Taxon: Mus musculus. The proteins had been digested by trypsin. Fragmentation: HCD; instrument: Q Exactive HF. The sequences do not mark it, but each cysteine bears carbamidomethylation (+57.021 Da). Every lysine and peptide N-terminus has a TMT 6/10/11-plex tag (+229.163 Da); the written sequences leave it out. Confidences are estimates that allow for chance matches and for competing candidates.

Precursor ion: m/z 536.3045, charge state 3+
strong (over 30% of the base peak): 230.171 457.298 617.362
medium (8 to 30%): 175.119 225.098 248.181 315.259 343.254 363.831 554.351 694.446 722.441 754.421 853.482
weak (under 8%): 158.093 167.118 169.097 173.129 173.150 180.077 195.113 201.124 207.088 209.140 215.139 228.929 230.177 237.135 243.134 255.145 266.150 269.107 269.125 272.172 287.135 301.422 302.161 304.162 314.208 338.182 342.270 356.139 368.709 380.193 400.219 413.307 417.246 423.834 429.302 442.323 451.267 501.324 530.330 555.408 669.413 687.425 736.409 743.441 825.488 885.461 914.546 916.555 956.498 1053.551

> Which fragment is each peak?
175.12 -> y1+ | 304.16 -> y2+ | 417.25 -> y3+ | 530.33 -> y4+ | 617.36 -> y5+ | 754.42 -> y6+ | 885.46 -> y7+ | 956.50 -> y8+ | 1053.55 -> y9+ | 343.25 -> b1+ | 457.30 -> b2+ | 554.35 -> b3+ | 722.44 -> b5+ | 853.48 -> b6+ | 158.09 -> y1-NH3+ | 287.14 -> y2-NH3+ | 400.22 -> y3-NH3+ | 736.41 -> y6-H2O+ | 368.71 -> y6-H2O++ | 315.26 -> a1+ | 429.30 -> a2+ | 694.45 -> a5+ | 825.49 -> a6+ | 167.12 -> PP-CO internal | 169.10 -> PA internal | 173.13 -> SI-CO internal | 195.11 -> PP internal | 201.12 -> SI internal | 207.09 -> HS-H2O internal | 215.14 -> LE-CO internal | 225.10 -> HS internal | 243.13 -> LE internal | 266.15 -> PPA internal | 269.11 -> MH internal | 314.21 -> SIL internal | 338.18 -> HSI internal | 356.14 -> MHS internal | 380.19 -> NPPA internal | 451.27 -> HSIL internal | 230.17 -> tag ion

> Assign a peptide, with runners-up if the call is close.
{"INPPAMHSILER": "99%"}

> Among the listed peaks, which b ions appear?
b1, b2, b3, b5 and b6.

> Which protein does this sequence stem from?
Autophagy-related protein 2 homolog B (Atg2b, Q80XK6), residues 851 to 862.